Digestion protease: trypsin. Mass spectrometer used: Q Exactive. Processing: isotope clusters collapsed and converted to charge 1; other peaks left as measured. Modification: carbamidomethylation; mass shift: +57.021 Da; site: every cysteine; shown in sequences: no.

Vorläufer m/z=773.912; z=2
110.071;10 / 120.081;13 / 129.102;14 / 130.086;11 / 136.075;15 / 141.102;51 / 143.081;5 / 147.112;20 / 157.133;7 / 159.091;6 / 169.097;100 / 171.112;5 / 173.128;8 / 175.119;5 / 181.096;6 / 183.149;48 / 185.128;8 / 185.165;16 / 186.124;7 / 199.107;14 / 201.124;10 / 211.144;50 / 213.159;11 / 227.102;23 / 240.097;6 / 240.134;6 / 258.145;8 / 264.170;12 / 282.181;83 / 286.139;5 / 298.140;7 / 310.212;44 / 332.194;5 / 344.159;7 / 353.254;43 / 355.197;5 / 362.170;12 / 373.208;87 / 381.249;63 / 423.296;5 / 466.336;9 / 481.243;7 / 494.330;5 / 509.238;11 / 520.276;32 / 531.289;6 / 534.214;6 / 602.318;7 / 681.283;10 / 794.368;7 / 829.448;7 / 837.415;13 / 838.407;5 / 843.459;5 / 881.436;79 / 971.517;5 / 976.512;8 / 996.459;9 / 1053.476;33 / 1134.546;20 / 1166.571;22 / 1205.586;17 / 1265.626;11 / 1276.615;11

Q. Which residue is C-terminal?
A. K (lysine).

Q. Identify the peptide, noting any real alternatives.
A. APIVIGDPTYFPEK (prob. 0.99)

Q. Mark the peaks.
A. 147.11 (y1), 373.21 (y3), 520.28 (y4), 881.44 (y7), 996.46 (y8), 1166.57 (y10), 169.10 (b2), 282.18 (b3), 381.25 (b4), 494.33 (b5), 129.10 (y1-H2O), 130.09 (y1-NH3), 258.15 (y2-H2O), 355.20 (y3-H2O), 264.17 (b3-H2O), 141.10 (a2), 353.25 (a4), 466.34 (a5), 171.11 (internal-IG), 181.10 (internal-PT-H2O), 183.15 (internal-PI-CO), 185.17 (internal-IV-CO), 199.11 (internal-PT), 211.14 (internal-PI), 213.16 (internal-IV), 227.10 (internal-PE), 286.14 (internal-IGD), 310.21 (internal-PIV), 344.16 (internal-PTY-H2O), 362.17 (internal-PTY), 423.30 (internal-PIVI), 509.24 (internal-PTYF), 120.08 (imm(F)), 136.08 (imm(Y))

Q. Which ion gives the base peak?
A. m/z 169.097 is identified as b2, representing the first 2 residues (AP), charge 1+.

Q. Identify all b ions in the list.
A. b2, b3, b4 and b5.

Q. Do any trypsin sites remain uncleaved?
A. The peptide contains none.